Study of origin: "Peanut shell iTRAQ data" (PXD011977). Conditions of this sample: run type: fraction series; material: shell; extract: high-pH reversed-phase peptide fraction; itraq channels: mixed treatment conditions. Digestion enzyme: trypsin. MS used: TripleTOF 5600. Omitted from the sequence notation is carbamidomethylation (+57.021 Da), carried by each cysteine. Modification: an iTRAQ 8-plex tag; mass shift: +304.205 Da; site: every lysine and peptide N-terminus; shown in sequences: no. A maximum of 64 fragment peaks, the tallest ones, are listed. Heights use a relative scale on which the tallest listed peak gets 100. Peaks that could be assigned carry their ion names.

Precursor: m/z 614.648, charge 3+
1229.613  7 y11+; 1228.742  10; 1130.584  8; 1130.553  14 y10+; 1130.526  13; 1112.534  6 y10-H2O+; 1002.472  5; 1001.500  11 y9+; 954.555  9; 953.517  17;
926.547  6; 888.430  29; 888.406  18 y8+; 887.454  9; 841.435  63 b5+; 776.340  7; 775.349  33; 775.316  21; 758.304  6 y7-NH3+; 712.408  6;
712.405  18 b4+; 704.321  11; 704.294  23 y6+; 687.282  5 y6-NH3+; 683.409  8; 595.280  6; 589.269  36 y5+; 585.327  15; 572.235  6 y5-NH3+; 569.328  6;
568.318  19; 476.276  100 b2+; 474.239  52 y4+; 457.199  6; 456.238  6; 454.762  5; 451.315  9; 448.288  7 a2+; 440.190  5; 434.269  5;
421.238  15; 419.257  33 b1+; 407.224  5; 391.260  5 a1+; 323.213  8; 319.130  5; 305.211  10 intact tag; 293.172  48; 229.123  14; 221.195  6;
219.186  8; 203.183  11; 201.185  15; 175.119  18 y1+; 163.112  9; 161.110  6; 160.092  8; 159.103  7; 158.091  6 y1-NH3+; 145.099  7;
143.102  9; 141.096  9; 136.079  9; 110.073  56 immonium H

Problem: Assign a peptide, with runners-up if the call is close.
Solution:
* NGHVEIIAN[Deamidated]DQGNR (prob. 0.99)

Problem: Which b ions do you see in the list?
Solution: b1, b2, b4 and b5.

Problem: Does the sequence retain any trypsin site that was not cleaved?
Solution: Missed cleavages: none.

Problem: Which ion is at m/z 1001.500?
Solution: Peak m/z 1001.500 -> y9+: the last 9 residues (IIANDQGNR), charge 1+.

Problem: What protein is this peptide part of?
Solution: Luminal-binding protein (Ahy_B03g064609, A0A444ZZY1), residues 54 to 67; number of other genes with the same peptide: 3.